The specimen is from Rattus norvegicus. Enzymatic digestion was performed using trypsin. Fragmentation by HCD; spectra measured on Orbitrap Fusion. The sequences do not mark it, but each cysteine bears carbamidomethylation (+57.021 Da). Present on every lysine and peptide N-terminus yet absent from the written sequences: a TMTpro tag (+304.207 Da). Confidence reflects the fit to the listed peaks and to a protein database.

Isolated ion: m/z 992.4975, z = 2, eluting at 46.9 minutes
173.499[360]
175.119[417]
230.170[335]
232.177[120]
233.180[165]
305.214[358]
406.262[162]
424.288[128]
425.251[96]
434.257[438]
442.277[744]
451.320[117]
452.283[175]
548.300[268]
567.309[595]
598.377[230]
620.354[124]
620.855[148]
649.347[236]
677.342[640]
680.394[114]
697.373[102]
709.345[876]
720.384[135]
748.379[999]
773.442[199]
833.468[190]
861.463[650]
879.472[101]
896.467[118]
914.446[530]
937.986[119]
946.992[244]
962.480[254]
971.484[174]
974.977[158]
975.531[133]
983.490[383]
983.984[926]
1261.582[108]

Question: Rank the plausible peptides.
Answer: FDLSENCSERPGLR
Estimated probability: 99%
Alternatives: n/a

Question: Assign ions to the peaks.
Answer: 175.119 (y_1) | 442.277 (y_4) | 598.377 (y_5) | 709.345 (y_12++) | 452.283 (b_1) | 567.309 (b_2) | 680.394 (b_3) | 896.467 (b_5) | 425.251 (y_4-NH3) | 424.288 (a_1) | 983.490 (precursor-H2O++) | 983.984 (precursor-NH3++) | 305.214 (cleaved tag)

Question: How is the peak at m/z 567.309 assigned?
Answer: The signal at m/z 567.309 corresponds to b_2, namely the first 2 residues (FD), charge 1+.